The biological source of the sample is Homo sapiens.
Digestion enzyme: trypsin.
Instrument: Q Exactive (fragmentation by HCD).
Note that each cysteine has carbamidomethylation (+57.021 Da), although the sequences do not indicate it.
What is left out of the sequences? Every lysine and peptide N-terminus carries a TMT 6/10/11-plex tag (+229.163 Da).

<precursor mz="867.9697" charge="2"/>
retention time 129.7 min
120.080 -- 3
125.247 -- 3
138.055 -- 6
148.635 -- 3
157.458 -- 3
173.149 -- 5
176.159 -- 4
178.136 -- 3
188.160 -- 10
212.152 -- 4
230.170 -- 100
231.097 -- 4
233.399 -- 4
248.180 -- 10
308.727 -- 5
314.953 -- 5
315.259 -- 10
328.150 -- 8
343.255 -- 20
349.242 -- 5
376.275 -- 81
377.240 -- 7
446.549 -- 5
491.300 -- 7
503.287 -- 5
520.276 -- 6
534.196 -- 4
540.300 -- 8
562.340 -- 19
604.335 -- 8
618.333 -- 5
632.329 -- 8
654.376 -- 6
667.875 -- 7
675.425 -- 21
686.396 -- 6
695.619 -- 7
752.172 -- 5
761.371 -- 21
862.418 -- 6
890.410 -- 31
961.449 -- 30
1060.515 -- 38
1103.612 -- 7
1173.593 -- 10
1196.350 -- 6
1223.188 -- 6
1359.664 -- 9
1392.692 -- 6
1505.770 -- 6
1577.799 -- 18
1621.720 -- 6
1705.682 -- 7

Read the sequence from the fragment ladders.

Precursor at m/z 867.9697 and 2+, hence neutral mass 1733.925 Da.

Stepping through the y ions from the C-terminus, beginning from water plus a proton (19.018):
y1 376.275: +357.257 = K(+229.16)
y2 491.300: +115.025 = D
y3 562.340: +71.040 = A
y4 675.425: +113.085 = L/I
y? 1103.612: +428.187 = an unassigned stretch
y? 1392.692: +289.080 = a gap (could be C(+57.02) + E, in either order)
Subtract the last y ion from the whole peptide (MH+): 342.24 = L/I with the terminal +229.16

Start at 1.007 (a proton) and follow the b series from the N-terminus:
b1 343.255: +342.248 = L/I with the terminal +229.16
b2 503.287: +160.032 = C(+57.02)
b3 632.329: +129.042 = E
b4 761.371: +129.042 = E
b5 890.410: +129.039 = E
b6 961.449: +71.039 = A
b7 1060.515: +99.066 = V
b8 1173.593: +113.078 = L/I
b? 1359.664: +186.071 = a gap (could be W, or A + D, or E + G, in either order)
From the final b ion to the whole peptide (MH+ minus water): 357.26 = K(+229.16)

With a calculated mass of 1733.928 Da, LCEEEAVIADK is the matched peptide. The mass differences alone cannot distinguish L from I.

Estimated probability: 99%
Peak identities:
ion	m/z
y1	376.275
y2	491.300
y3	562.340
y4	675.425
y8	1103.612
y10	1392.692
b1	343.255
b2	503.287
b3	632.329
b4	761.371
b5	890.410
b6	961.449
b7	1060.515
b8	1173.593
b10	1359.664
a1	315.259
a3	604.335
a5	862.418
whole tag	230.170